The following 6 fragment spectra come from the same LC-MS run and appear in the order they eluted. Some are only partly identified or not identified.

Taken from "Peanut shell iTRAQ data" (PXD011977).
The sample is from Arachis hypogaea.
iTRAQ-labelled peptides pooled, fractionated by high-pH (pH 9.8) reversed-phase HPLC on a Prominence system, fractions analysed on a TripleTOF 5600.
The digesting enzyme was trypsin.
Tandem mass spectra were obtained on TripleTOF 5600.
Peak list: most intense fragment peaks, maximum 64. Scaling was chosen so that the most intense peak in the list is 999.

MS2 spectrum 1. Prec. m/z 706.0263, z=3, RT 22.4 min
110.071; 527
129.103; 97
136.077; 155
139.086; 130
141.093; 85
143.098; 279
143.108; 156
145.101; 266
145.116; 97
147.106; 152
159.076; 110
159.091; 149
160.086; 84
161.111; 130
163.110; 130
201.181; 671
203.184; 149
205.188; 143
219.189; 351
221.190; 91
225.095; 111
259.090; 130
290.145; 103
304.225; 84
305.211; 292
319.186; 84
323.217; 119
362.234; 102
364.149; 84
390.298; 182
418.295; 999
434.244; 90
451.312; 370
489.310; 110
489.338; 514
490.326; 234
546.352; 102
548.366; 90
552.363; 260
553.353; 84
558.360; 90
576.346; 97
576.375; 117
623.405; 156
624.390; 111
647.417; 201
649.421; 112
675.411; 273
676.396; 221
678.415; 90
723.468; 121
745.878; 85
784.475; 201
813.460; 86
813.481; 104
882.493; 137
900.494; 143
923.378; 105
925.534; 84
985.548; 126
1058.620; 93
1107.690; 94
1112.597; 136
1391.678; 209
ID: no peptide assigned
Neutral mass: 2115.057 Da

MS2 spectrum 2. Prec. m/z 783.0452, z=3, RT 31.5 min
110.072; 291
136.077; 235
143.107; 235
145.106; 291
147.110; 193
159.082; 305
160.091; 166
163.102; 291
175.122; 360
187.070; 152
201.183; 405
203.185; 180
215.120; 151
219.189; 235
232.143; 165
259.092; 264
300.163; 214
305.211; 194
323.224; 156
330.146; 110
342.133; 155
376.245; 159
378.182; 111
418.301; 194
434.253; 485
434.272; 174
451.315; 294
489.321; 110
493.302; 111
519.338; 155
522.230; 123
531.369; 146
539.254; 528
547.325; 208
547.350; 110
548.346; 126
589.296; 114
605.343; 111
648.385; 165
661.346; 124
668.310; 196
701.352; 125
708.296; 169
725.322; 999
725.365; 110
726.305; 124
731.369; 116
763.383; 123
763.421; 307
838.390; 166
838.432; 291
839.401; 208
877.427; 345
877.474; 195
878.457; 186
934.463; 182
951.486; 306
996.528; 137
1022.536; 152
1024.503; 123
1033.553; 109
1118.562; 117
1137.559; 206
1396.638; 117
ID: [iTRAQ8plex]-EITDNFGEN[Deamidated]ALIGEGSYGR [75%]; or [iTRAQ8plex]-EITDN[Deamidated]FGENALIGEGSYGR [15%]; or [iTRAQ8plex]-EITDNFGENALIGEGSYGR selected as M+1 [5%]
Neutral mass: 2346.114 Da
Fragment ions for the leading candidate:
mz,ion
175.122,y1 +R
232.143,y2 +G
539.254,y5 +GSY
668.310,y6 +E
725.322,y7 +G
838.390,y8 +I
951.486,y9 +L
1022.536,y10 +A
1137.559,y11 +N[Deamidated]
434.253,b1 +[iTRAQ8plex]-E
547.350,b2 +I
648.385,b3 +T
763.421,b4 +D
1396.638,b10
378.182,y3-NH3
522.230,y5-NH3
708.296,y7-NH3
934.463,y9-NH3
519.338,a2
136.077,imm Y

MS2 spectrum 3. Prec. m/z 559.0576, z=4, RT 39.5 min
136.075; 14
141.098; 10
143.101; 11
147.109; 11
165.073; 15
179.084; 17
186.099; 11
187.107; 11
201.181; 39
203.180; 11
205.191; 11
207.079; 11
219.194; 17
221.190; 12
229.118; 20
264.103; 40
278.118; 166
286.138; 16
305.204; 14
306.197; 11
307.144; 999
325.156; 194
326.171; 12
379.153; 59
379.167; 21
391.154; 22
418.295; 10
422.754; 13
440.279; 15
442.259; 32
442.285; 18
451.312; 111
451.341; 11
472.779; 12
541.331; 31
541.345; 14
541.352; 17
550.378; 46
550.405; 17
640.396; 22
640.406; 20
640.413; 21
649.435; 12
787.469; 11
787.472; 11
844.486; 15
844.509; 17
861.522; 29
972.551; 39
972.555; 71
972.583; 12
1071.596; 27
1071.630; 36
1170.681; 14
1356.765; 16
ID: [iTRAQ8plex]-HVVFGQVVEGM[Oxidation]DVVREI [65%]; or other [35%]
Neutral mass: 2232.201 Da
Fragment ions:
mz,ion
541.345,b2 +[iTRAQ8plex]-HV
640.406,b3 +V
787.472,b4 +F
844.509,b5 +G
422.754,b5^2
972.555,b6 +Q
1071.630,b7 +V
1170.681,b8 +V
1356.765,b10 +EG

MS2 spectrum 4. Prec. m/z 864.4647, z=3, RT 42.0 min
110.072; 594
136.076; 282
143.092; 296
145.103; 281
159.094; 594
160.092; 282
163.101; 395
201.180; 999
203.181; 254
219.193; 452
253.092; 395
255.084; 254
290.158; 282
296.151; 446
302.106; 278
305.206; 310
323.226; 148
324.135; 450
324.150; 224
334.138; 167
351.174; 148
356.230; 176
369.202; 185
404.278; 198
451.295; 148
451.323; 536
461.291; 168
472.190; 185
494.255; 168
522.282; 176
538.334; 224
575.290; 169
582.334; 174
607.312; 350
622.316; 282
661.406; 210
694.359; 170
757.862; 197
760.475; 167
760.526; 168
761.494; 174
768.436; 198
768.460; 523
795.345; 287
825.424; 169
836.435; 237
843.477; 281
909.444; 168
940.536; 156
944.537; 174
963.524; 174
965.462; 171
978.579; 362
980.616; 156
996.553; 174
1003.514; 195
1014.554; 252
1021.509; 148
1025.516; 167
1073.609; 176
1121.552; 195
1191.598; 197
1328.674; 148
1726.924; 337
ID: HWIGGEDILAVAHDVPIPGYK[iTRAQ8plex] [85%]; or other [15%]
Matched intensity: 28%; Neutral mass: 2590.372 Da
Fragment ions:
mz,ion
451.323,y1 +K[iTRAQ8plex]
768.460,y4 +PGY
978.579,y6 +PI
324.150,b2 +HW
494.255,b4 +IG
795.345,b7 +GED
1021.509,b9 +IL
1191.598,b11 +AV
757.862,b14^2 +AHD
1003.514,b9-H2O
296.151,a2
110.072,imm H
136.076,imm Y
159.094,imm W

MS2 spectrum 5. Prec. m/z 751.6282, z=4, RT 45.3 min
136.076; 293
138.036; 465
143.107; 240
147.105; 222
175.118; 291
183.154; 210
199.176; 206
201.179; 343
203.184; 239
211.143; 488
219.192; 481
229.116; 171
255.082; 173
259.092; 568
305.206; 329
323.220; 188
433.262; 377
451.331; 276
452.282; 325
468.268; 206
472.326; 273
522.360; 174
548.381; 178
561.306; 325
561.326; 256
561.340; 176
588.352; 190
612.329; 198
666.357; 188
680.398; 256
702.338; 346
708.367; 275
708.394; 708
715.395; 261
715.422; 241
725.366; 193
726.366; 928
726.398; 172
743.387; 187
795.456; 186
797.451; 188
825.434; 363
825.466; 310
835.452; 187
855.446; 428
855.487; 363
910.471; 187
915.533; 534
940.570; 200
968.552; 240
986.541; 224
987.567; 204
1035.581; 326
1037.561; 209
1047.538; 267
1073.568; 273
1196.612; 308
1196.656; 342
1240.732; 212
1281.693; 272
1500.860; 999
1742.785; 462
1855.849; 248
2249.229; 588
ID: [iTRAQ8plex]-YGSNVPLLLMN[Deamidated]SFNTHDDTQK[iTRAQ8plex] [40%]; or [iTRAQ8plex]-YGSNVPLLLMNSFN[Deamidated]THDDTQK[iTRAQ8plex] [30%]; or [iTRAQ8plex]-YGSNVPLLLMNSFNTHDDTQK[iTRAQ8plex] selected as M+1 [25%]
Neutral mass: 3002.484 Da
Fragment ions for the leading candidate:
mz,ion
795.456,y4
910.471,y5 +D
1047.538,y6 +H
1742.785,y12
1855.849,y13 +L
1196.612,y18^2
468.268,b1 +[iTRAQ8plex]-Y
612.329,b3 +GS
726.366,b4 +N
825.434,b5 +V
1035.581,b7 +PL
708.367,b4-H2O
136.076,imm Y

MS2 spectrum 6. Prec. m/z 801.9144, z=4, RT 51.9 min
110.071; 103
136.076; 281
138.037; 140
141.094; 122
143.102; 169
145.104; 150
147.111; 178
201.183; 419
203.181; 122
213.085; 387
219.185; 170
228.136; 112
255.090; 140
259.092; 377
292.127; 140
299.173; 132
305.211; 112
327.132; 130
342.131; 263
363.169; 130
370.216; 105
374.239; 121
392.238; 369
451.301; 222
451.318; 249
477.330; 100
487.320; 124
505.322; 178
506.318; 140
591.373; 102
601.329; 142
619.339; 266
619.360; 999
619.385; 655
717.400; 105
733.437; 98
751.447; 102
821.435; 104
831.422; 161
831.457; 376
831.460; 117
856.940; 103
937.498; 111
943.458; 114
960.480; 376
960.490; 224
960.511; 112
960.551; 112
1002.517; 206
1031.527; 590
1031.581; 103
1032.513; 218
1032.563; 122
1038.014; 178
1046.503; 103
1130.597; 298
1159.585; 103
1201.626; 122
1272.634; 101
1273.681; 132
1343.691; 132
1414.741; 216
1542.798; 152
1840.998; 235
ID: [iTRAQ8plex]-SINPDEAVAYGAAVQAAILSGEGNEK[iTRAQ8plex] and a sodium ion in place of a proton (+21.982 Da), position not fixed by the fragments [90%]
Neutral mass: 3203.628 Da
Fragment ions:
mz,ion
451.318,y1 +K[iTRAQ8plex]
1046.503,y7
1159.585,y8 +L
1343.691,y10 +AI
1414.741,y11 +A
1542.798,y12 +Q
821.435,y13^2 +V
1002.517,y17^2
392.238,b1 +[iTRAQ8plex]-S
505.322,b2 +I
619.360,b3 +N
831.457,b5 +PD
960.490,b6 +E
1031.527,b7 +A
1130.597,b8 +V
1201.626,b9 +A
487.320,b2-H2O
943.458,b6-NH3
477.330,a2
591.373,a3
213.085,int(PD)
292.127,int(AYG)
342.131,int(PDE)
136.076,imm Y
305.211,whole tag